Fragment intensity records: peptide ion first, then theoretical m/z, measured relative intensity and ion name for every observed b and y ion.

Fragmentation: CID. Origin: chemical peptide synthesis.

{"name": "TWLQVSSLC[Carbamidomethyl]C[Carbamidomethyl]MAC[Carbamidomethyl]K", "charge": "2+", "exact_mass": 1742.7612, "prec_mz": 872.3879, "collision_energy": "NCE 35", "msms": [[288.134,14,"b2"],[307.143,9,"y2"],[378.181,9,"y3"],[401.218,10,"b3"],[471.687,3,"y7²⁺"],[509.221,9,"y4"],[515.203,3,"y8²⁺"],[529.277,10,"b4"],[558.719,1,"y9²⁺"],[608.253,2,"y10²⁺"],[628.345,31,"b5"],[669.252,29,"y5"],[672.282,8,"y11²⁺"],[715.377,13,"b6"],[728.824,38,"y12²⁺"],[802.409,8,"b7"],[829.282,77,"y6"],[915.493,15,"b8"],[942.366,16,"y7"],[1029.398,39,"y8"],[1075.524,10,"b9"],[1116.430,100,"y9"],[1215.499,34,"y10"],[1235.555,5,"b10"],[1343.557,25,"y11"],[1366.595,7,"b11"],[1437.632,11,"b12"],[1456.641,13,"y12"],[1597.663,7,"b13"]]}

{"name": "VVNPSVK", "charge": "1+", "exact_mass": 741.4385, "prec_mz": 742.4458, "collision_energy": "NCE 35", "msms": [[246.181,4,"y2"],[313.187,9,"b3"],[333.213,6,"y3"],[410.240,2,"b4"],[430.266,100,"y4"],[497.272,16,"b5"],[544.309,39,"y5"],[596.340,24,"b6"],[643.377,5,"y6"]]}

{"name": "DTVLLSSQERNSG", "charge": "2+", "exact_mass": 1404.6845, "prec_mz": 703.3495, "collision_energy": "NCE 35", "msms": [[277.114,4,"y3"],[316.150,9,"b3"],[429.234,23,"b4"],[432.694,2,"y8²⁺"],[433.215,14,"y4"],[489.236,2,"y9²⁺"],[542.318,31,"b5"],[545.778,8,"y10²⁺"],[562.258,27,"y5"],[565.296,6,"b10²⁺"],[595.312,8,"y11²⁺"],[622.318,28,"b11²⁺"],[629.350,23,"b6"],[645.836,18,"y12²⁺"],[665.833,100,"b12²⁺"],[690.317,12,"y6"],[716.383,2,"b7"],[777.349,25,"y7"],[844.441,15,"b8"],[864.381,56,"y8"],[973.484,15,"b9"],[977.465,25,"y9"],[1090.549,8,"y10"],[1129.585,19,"b10"],[1243.628,3,"b11"]]}

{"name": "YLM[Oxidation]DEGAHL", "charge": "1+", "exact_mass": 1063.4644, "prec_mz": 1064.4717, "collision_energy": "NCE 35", "msms": [[340.198,2,"y3"],[397.219,15,"y4"],[526.262,19,"y5"],[539.217,2,"b4"],[641.289,11,"y6"],[668.260,2,"b5"],[725.281,3,"b6"],[788.324,12,"y7"],[796.318,16,"b7"],[901.408,2,"y8"],[933.377,100,"b8"]]}

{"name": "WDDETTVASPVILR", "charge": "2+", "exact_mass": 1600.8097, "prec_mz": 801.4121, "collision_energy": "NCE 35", "msms": [[288.203,4,"y2"],[302.114,2,"b2"],[401.287,4,"y3"],[417.140,3,"b3"],[500.355,2,"y4"],[528.824,2,"y10²⁺"],[546.183,9,"b4"],[597.408,33,"y5"],[647.231,7,"b5"],[684.440,55,"y6"],[748.278,6,"b6"],[755.477,100,"y7"],[847.347,19,"b7"],[854.546,23,"y8"],[918.384,10,"b8"],[955.594,22,"y9"],[1005.416,6,"b9"],[1056.641,12,"y10"],[1185.684,3,"y11"],[1201.537,2,"b11"],[1300.711,4,"y12"],[1314.621,2,"b12"],[1427.705,2,"b13"]]}

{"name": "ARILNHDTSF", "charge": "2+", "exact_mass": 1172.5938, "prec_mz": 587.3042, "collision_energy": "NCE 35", "msms": [[228.146,3,"b2"],[253.118,13,"y2"],[341.230,3,"b3"],[353.211,8,"b6²⁺"],[354.166,8,"y3"],[410.725,75,"b7²⁺"],[454.314,24,"b4"],[461.249,100,"b8²⁺"],[469.193,5,"y4"],[473.735,15,"y8²⁺"],[504.765,70,"b9²⁺"],[551.786,3,"y9²⁺"],[568.357,33,"b5"],[606.252,11,"y5"],[705.415,29,"b6"],[720.295,11,"y6"],[820.442,35,"b7"],[833.379,3,"y7"],[921.490,7,"b8"],[946.463,4,"y8"],[1008.522,1,"b9"]]}

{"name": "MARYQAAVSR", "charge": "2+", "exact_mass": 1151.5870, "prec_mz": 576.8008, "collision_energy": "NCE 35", "msms": [[175.119,19,"y1"],[203.085,7,"b2"],[262.151,12,"y2"],[325.658,3,"b5²⁺"],[359.186,24,"b3"],[361.219,14,"y3"],[396.695,6,"b7²⁺"],[432.257,22,"y4"],[446.229,4,"b8²⁺"],[475.762,21,"y8²⁺"],[489.745,6,"b9²⁺"],[503.294,42,"y5"],[511.281,11,"y9²⁺"],[522.249,8,"b4"],[631.352,39,"y6"],[650.308,11,"b5"],[721.345,15,"b6"],[792.382,44,"b7"],[794.416,100,"y7"],[891.451,61,"b8"],[950.517,12,"y8"],[978.483,42,"b9"]]}

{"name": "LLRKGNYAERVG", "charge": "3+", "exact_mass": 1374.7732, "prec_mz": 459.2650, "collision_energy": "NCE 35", "msms": [[175.108,2,"y2"],[227.175,4,"b2"],[256.189,3,"b4²⁺"],[266.148,1,"y5²⁺"],[284.700,2,"b5²⁺"],[331.209,21,"y3"],[341.722,10,"b6²⁺"],[347.680,4,"y6²⁺"],[383.277,5,"b3"],[423.253,12,"b7²⁺"],[433.212,3,"y8²⁺"],[497.259,6,"y9²⁺"],[511.371,8,"b4"],[523.293,5,"b9²⁺"],[531.289,100,"y5"],[568.393,7,"b5"],[575.310,34,"y10²⁺"],[601.344,6,"b10²⁺"],[631.852,29,"y11²⁺"],[650.878,17,"b11²⁺"],[682.436,10,"b6"],[694.352,21,"y6"],[808.395,1,"y7"],[845.499,1,"b7"],[865.416,2,"y8"]]}